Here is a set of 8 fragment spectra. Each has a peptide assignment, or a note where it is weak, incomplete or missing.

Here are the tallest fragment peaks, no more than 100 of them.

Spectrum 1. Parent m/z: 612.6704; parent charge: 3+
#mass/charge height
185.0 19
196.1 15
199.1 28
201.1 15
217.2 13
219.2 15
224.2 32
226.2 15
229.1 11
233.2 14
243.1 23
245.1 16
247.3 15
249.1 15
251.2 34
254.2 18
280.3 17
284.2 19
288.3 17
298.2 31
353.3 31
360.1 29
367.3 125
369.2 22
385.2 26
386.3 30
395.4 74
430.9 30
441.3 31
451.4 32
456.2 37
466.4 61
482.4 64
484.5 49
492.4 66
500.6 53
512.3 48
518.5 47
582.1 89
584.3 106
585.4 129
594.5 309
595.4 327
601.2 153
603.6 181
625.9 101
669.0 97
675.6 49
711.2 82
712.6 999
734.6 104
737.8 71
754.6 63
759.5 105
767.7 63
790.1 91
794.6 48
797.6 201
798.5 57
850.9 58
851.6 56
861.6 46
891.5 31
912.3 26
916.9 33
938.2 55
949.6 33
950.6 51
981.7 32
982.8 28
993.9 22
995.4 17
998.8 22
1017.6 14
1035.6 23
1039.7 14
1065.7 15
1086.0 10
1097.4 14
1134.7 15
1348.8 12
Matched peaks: y5 at 601.2, y6²⁺ at 369.2, y8 at 981.7, y11²⁺ at 669.0, y12²⁺ at 712.6, y14²⁺ at 797.6, b2 at 243.1, y5-NH3 at 584.3, b6-H2O at 595.4, a6 at 585.4, y10-H2O²⁺ or y10-NH3²⁺ at 603.6
Possible identities:
  EIGISLLEEDK(+8.01)IDFAK(+8.01): 99%
Measured neutral mass: 1834.989 Da

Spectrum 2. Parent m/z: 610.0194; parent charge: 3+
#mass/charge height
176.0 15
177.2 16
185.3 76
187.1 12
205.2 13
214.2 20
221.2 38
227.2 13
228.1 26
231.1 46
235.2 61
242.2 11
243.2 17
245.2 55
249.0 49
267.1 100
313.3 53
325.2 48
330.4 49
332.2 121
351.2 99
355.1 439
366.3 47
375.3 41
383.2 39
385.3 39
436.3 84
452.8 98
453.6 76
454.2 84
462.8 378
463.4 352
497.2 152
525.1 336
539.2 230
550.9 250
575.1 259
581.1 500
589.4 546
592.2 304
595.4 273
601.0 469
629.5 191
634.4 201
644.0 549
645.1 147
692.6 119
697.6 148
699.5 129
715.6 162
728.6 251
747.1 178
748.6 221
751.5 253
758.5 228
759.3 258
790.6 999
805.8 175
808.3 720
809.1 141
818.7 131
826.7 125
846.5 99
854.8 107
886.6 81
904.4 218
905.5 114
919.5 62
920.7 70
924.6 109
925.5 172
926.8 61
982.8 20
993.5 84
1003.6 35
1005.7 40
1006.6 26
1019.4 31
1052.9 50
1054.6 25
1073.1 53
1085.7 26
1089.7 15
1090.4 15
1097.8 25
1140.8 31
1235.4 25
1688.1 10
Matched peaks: y4 at 332.2, y7 at 629.5, y8 at 728.6, y10 at 924.6, y10²⁺ at 462.8, y11 at 1052.9, y12²⁺ at 595.4, y13²⁺ at 644.0, y16²⁺ at 808.3, y16³⁺ at 539.2, b3 at 214.2, b4 at 313.3, b9 at 904.4, b9²⁺ at 452.8, b11²⁺ at 550.9, b14²⁺ or y14-H2O²⁺ at 692.6, y15²⁺ or b8-H2O at 758.5, b9 13C at 905.5
Possible identities:
  GGVVNDPHKPVVAILGGAK: 99%
Measured neutral mass: 1827.036 Da

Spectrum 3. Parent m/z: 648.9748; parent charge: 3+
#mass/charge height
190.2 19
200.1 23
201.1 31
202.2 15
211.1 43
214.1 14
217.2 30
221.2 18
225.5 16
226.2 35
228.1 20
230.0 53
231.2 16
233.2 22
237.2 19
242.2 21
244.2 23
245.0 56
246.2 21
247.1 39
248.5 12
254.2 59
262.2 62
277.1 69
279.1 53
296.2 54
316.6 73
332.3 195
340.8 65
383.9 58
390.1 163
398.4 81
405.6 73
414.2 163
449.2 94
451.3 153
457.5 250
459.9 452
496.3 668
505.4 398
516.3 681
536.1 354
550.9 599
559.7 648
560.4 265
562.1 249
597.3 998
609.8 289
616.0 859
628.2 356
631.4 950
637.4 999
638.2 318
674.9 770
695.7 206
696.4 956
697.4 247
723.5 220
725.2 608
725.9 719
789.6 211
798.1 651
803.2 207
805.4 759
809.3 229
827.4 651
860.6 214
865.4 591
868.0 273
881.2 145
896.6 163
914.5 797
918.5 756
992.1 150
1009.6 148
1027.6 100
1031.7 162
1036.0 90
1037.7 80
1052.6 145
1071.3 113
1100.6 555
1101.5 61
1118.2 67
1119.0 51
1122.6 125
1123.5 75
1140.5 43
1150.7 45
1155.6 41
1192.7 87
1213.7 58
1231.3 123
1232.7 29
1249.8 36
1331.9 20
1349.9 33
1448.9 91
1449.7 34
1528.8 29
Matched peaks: y2 at 262.2, y4 at 496.3, y5 at 597.3, y6 at 696.4, y7 at 827.4, y7²⁺ at 414.2, y8 at 914.5, y9 at 1027.6, y10 at 1140.5, b2 at 254.2, b6 at 805.4, b7 at 918.5, b8 at 1031.7, b8²⁺ at 516.3, b9²⁺ at 559.7, b11²⁺ at 674.9, b12²⁺ at 725.2, y2-H2O at 244.2, y10-H2O at 1122.6, y10-H2O²⁺ at 562.1, b9-H2O at 1100.6, b9-H2O²⁺ at 550.9, b13-H2O²⁺ at 798.1, a2 at 226.2, y6 13C at 697.4, y10-H2O 13C at 1123.5
Possible identities:
  (+26.02)-INDC(+57.02)FELLSMVTYADK: 70%
Measured neutral mass: 1943.903 Da

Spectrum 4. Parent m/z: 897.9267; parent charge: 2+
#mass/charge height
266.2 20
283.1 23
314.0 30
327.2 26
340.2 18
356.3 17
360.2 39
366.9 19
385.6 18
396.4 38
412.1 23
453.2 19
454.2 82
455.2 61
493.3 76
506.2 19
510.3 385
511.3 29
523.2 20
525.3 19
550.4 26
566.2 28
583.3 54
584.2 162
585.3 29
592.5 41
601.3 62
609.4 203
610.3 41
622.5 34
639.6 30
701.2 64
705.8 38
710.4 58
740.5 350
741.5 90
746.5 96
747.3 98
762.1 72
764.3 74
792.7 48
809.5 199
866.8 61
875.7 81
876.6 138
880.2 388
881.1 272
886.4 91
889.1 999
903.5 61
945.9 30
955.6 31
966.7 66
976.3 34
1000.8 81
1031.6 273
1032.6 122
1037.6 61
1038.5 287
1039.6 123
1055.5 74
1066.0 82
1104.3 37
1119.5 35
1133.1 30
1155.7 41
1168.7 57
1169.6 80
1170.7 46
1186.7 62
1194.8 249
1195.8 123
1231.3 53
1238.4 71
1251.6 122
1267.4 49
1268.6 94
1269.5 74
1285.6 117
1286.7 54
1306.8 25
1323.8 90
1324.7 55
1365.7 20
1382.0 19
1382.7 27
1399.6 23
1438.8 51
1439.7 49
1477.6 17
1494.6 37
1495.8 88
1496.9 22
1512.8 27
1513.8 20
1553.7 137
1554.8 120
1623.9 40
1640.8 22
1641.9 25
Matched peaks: y2 at 283.1, y3 at 396.4, y4 at 510.3, y5 at 609.4, y6 at 740.5, y7 at 903.5, y8 at 1031.6, y9 at 1194.8, y10 at 1323.8, y11 at 1438.8, y12 at 1553.7, b5 at 601.3, b6 at 764.3, b8 at 1055.5, b10 at 1285.6, b11 at 1399.6, b12 at 1512.8, b13 at 1640.8, y2-NH3 at 266.2, y4-NH3 at 493.3, y5-NH3 at 592.5, b3-NH3 at 340.2, b4-H2O at 454.2, b5-H2O at 583.3, b5-NH3 at 584.2, b6-NH3 at 747.3, b8-H2O at 1037.6, b10-NH3 at 1268.6, b12-NH3 at 1495.8, precursor-H2O²⁺ at 889.1, y4 13C at 511.3, b5-NH3 13C at 585.3, y5 13C at 610.3, y6 13C at 741.5, y8 13C at 1032.6, y9 13C at 1195.8, b10-NH3 13C at 1269.5, b10 13C at 1286.7, y10 13C at 1324.7, y11 13C at 1439.7, b12-NH3 13C at 1496.9, b12 13C at 1513.8, y12 13C at 1554.8, b13 13C at 1641.9
Possible identities:
  QIDDEYQYMVNLQK(+8.01): 99%
Measured neutral mass: 1793.839 Da

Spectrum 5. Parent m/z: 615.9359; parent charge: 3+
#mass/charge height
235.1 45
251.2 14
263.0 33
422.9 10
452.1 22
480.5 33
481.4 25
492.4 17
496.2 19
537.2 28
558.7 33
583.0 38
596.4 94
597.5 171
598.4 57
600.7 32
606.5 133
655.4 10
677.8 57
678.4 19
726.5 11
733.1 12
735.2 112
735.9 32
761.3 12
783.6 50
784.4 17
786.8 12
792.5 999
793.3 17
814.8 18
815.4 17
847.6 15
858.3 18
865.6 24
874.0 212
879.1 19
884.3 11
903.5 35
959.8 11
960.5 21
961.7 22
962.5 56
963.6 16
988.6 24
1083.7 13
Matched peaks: y5 at 596.4, y11²⁺ at 677.8, y12²⁺ at 735.2, y13²⁺ at 792.5, y14²⁺ at 874.0, y13-H2O²⁺ at 783.6, a2 at 235.1
Possible identities:
  VYNDYSIEEHN(+0.98)GNYK: 90%
Measured neutral mass: 1844.786 Da

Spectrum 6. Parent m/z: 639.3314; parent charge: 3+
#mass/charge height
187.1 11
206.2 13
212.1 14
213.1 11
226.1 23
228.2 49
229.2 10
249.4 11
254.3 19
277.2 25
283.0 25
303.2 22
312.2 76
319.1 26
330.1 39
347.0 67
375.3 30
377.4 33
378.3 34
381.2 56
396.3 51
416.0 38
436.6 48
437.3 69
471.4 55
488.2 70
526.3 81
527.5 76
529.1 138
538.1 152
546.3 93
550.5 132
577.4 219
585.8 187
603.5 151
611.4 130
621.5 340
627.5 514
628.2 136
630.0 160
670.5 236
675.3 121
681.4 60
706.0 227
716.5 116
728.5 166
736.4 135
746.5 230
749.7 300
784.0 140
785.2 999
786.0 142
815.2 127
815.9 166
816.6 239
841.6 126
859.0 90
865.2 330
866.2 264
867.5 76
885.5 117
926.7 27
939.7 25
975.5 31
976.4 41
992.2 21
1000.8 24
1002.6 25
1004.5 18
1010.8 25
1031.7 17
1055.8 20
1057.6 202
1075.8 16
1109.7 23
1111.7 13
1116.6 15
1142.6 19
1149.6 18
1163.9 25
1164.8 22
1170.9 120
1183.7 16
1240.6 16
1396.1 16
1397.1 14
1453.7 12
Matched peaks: y5 at 546.3, y6 at 675.3, y7 at 746.5, b2 at 277.2, b8 at 1057.6, b9²⁺ at 585.8, b10²⁺ at 621.5, b12²⁺ at 736.4, b15²⁺ at 885.5, b13-H2O²⁺ at 784.0, a3 at 396.3
Possible identities:
  (+26.02)-IHFEFIDELAETLNAK: 85%
Measured neutral mass: 1914.972 Da

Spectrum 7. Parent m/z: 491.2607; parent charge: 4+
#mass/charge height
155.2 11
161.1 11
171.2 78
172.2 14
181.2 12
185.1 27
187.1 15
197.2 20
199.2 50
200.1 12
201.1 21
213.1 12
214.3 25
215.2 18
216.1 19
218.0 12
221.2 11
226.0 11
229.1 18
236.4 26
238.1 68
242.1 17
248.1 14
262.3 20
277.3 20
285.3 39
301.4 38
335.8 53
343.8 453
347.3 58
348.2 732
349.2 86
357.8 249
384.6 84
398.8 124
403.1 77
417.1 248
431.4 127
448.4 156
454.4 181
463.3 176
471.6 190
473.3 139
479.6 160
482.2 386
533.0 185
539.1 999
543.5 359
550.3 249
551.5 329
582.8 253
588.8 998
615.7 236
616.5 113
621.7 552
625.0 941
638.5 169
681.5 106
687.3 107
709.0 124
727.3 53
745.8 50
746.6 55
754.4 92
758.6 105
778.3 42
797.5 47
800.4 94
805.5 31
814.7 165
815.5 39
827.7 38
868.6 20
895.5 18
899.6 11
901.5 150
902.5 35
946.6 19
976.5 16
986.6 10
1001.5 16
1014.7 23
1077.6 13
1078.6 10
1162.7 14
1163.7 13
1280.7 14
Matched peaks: y1 at 185.1, y2 at 348.2, y3 at 463.3, y4 at 550.3, y5 at 687.3, y6 at 800.4, y8 at 986.6, y9²⁺ at 551.5, y10²⁺ at 625.0, y10³⁺ at 417.1, y11²⁺ at 681.5, y12²⁺ at 745.8, y13²⁺ at 814.7, y13³⁺ at 543.5, y14³⁺ at 588.8, y15³⁺ at 621.7, b2 at 199.2, b5²⁺ at 301.4, b6²⁺ at 357.8, b7²⁺ at 431.4, b10 at 1162.7, b11²⁺ at 638.5, b14³⁺ at 539.1, y13-H2O²⁺ at 805.5, b4-H2O at 454.4, a2 at 171.2, b10 13C at 1163.7
Possible identities:
  VVK(+8.01)HEIFDSVIHSDYR(+10.01): 99%
Measured neutral mass: 1961.014 Da

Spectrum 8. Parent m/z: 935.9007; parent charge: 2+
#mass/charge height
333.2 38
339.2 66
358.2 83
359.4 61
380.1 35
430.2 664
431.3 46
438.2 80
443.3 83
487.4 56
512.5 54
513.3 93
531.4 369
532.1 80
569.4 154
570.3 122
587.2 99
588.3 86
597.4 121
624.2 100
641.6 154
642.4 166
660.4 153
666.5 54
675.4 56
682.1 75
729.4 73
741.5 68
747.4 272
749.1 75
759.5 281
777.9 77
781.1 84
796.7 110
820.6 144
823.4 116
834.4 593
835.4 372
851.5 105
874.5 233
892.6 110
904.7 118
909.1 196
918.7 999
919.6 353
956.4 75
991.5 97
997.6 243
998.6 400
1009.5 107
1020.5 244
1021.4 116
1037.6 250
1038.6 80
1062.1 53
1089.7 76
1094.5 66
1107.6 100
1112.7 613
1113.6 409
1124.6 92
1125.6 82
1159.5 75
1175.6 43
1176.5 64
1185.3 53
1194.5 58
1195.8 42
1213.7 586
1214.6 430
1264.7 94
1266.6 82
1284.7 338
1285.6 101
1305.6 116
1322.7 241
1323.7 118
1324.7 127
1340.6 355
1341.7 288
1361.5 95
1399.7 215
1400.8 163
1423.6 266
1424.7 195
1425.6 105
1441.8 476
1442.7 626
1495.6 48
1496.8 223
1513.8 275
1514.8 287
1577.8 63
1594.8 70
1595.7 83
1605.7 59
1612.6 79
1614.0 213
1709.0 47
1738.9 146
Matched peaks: y3 at 333.2, y4 at 430.2, y5 at 531.4, y6 at 660.4, y7 at 747.4, y8 at 834.4, y9 at 997.6, y10 at 1112.7, y11 at 1213.7, y12 at 1284.7, y13 at 1399.7, y14 at 1513.8, b3 at 358.2, b5 at 587.2, b7 at 759.5, b8 at 874.5, b9 at 1037.6, b10 at 1124.6, b12 at 1340.6, b13 at 1441.8, y6-H2O at 642.4, y7-H2O at 729.4, y10-H2O at 1094.5, y11-H2O at 1195.8, y12-H2O at 1266.6, y14-H2O at 1495.6, y14-NH3 at 1496.8, y15-H2O at 1594.8, y15-NH3 at 1595.7, y16-H2O at 1709.0, b5-H2O at 569.4, b7-H2O at 741.5, b9-NH3 at 1020.5, b10-NH3 at 1107.6, b11-NH3 at 1194.5, b12-H2O at 1322.7, b13-H2O at 1423.6, y4 13C at 431.3, y8 13C at 835.4, b9-NH3 13C at 1021.4, b9 13C at 1038.6, y10 13C at 1113.6, b10 13C at 1125.6, y11 13C at 1214.6, y12 13C at 1285.6, b12-H2O 13C at 1323.7, b12 13C at 1341.7, y13 13C at 1400.8, b13-H2O 13C at 1424.7, y14 13C at 1514.8
Possible identities:
  (+57.02)-SNVNDATDYSSETPEGK: 45%
Measured neutral mass: 1869.787 Da

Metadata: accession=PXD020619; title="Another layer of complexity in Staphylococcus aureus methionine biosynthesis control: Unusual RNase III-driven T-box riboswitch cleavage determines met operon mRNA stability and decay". Sample source (organism): Staphylococcus aureus subsp. aureus str. Newman. The proteins were cleaved with trypsin. Fragment masses are of low resolution, good to about 0.5 m/z.